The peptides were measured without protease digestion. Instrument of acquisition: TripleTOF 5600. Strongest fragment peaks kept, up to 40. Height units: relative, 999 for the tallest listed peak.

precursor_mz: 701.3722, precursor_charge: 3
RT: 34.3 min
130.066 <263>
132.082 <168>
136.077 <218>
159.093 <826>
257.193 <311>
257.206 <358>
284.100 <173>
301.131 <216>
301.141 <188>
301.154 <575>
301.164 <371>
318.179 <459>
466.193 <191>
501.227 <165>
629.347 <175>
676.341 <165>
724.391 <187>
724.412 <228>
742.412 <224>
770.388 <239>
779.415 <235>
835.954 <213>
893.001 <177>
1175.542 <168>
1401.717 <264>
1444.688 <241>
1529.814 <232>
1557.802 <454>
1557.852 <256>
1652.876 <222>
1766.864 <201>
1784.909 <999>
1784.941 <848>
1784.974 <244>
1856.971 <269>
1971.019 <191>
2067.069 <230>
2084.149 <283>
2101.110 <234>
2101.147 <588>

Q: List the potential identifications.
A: EDKQKILDKCNEIINWL (99%)

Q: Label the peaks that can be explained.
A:
mz,ion
318.179,y2+
501.227,b4+
629.347,b5+
742.412,b6+
1444.688,b12+
1557.802,b13+
779.415,b13++
835.954,b14++
1784.909,b15+
1971.019,b16+
770.388,y6-NH3+
724.391,b6-H2O+
1652.876,b14-H2O+
1766.864,b15-H2O+
1529.814,a13+
301.131,int(NW)
159.093,imm. W

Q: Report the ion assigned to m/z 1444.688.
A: What appears at m/z 1444.688 is b12+, namely the first 12 residues (EDKQKILDKCNE), charge 1+.

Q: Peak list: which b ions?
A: b4, b5, b6, b12, b13, b14, b15 and b16.

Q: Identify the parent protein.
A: Heat shock cognate 71 kDa protein (HSPA8, P11142), residues 565 to 581.